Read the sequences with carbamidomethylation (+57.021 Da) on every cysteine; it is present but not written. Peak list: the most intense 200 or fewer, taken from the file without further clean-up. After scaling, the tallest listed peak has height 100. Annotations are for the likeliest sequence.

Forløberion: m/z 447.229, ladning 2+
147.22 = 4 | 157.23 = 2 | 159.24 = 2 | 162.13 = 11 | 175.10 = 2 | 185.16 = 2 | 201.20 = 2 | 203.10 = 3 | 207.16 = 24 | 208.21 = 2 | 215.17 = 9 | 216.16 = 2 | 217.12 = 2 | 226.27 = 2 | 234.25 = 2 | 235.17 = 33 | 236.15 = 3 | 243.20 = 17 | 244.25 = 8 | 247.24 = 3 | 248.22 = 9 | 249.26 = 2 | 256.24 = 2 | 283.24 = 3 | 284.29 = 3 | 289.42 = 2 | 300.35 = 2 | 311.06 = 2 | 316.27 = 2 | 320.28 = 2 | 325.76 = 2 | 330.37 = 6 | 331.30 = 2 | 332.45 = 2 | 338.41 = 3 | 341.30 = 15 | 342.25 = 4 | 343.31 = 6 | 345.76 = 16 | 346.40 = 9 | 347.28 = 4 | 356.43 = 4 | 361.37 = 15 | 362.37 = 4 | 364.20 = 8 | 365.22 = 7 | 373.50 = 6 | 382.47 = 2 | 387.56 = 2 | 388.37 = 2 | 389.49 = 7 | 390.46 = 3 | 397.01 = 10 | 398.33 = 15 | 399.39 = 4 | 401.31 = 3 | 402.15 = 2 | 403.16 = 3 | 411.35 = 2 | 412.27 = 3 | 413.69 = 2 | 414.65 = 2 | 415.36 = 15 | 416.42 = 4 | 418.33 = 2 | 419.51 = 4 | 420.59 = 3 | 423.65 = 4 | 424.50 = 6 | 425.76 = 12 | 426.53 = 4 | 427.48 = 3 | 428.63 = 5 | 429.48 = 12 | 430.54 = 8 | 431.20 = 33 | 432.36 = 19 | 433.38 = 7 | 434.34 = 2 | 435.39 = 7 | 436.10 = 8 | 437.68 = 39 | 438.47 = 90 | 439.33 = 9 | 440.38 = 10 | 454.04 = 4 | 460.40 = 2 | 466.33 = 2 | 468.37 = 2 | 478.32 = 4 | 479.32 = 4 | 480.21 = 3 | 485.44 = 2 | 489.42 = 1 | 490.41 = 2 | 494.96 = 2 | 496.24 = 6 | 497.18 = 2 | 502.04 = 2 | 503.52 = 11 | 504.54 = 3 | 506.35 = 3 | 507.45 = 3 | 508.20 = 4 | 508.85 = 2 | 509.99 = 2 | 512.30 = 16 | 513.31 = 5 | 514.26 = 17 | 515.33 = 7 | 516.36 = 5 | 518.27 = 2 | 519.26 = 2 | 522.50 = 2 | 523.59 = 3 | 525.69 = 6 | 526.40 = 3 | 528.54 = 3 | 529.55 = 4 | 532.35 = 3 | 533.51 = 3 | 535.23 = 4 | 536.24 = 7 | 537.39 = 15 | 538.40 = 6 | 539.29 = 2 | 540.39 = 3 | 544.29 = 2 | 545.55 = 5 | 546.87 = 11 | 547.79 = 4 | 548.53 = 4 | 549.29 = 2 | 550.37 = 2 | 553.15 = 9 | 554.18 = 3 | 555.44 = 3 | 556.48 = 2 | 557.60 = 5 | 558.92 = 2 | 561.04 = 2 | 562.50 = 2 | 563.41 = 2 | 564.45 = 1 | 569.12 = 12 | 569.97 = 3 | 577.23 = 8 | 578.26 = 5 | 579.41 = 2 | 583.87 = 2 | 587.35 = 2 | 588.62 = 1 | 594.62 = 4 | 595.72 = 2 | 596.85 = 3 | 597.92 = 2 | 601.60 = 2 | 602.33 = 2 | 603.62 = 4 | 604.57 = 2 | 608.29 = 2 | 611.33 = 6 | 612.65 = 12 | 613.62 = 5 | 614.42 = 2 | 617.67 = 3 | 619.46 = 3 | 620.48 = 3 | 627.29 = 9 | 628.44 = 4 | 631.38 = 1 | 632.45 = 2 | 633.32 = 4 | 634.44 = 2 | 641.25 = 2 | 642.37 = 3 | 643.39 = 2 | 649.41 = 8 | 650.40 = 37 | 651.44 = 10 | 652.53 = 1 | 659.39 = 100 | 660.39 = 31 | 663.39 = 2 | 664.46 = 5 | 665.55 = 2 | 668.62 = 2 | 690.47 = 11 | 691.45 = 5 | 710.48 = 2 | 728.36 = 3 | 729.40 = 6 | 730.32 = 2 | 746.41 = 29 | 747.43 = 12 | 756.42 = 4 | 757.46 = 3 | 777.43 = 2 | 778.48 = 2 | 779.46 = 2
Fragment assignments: {"147.22": "y1+", "207.16": "a2+", "235.17": "b2+", "244.25": "y2+", "341.30": "y3+", "364.20": "b3-H2O+", "398.33": "y4+", "399.39": "y4+ isotope", "438.47": "precursor-H2O++", "478.32": "b4-H2O+", "496.24": "b4+", "497.18": "b4+ isotope", "512.30": "y5+", "513.31": "y5+ isotope", "536.24": "b5-NH3+", "633.32": "b6-NH3+", "634.44": "b6-NH3+ isotope", "650.40": "b6+", "651.44": "b6+ isotope", "659.39": "y6+", "660.39": "y6+ isotope", "746.41": "y7+"}
Peptide call: FSFNGPPK, 0.99
Mods: none
Elemental formula: C43H60N10O11
Cleavages seen: 7 of 7
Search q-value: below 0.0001
Residues whose order the peaks leave open: none

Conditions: The sample under study is from Magallana gigas. Sample details: material: gill mitochondria; extract: phosphoprotein-enriched mitochondrial proteins. Enzyme: trypsin. Expect fragment mass errors of up to 0.5 m/z.